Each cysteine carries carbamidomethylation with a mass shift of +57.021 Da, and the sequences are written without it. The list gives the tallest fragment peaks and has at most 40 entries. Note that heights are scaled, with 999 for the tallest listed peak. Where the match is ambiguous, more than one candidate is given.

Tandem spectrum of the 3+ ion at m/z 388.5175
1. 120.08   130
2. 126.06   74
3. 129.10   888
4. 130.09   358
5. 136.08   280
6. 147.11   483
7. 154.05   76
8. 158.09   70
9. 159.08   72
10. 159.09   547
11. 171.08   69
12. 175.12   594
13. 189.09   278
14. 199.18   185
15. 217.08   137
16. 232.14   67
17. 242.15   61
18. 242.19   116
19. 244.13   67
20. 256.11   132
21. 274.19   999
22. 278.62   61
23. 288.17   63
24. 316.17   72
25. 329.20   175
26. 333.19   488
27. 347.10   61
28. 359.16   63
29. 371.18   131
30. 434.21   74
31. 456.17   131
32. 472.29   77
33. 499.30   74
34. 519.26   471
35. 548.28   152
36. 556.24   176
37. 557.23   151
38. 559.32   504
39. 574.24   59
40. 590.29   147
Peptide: KDDNTAGEWK
How sure: 0.99
Competing matches: none close
Mods: none
Theoretical neutral mass: 1162.5255 Da
Precursor error: +4.5 ppm
Share of listed intensity explained: 48%
Neutral mass: 1162.531 Da
Residues whose order the peaks leave open: K1-D2, N4-T5, G7-E8
Annotated peaks: y1-H2O 129.10, imm. W 159.09, y2 333.19, y1 147.11, y4 519.26, y1-NH3 130.09, b5-H2O 556.24, b5-NH3 557.23, y5 590.29, b4-NH3 456.17, y2-NH3 316.17, b3-H2O++ 171.08, b2 244.13, b3 359.16, b5-H2O++ 278.62, b5 574.24

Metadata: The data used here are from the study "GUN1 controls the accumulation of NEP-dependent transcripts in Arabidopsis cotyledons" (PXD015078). Sampled organism(s): Arabidopsis thaliana. Conditions of this sample: strain: Col-0; genotype: wild type; material: seedlings (cotyledons); treatment: none (no lincomycin); time: 6 days after sowing; extract: soluble protein fraction. Peptides were produced with trypsin as the protease. For these measurements the instrument was Q Exactive.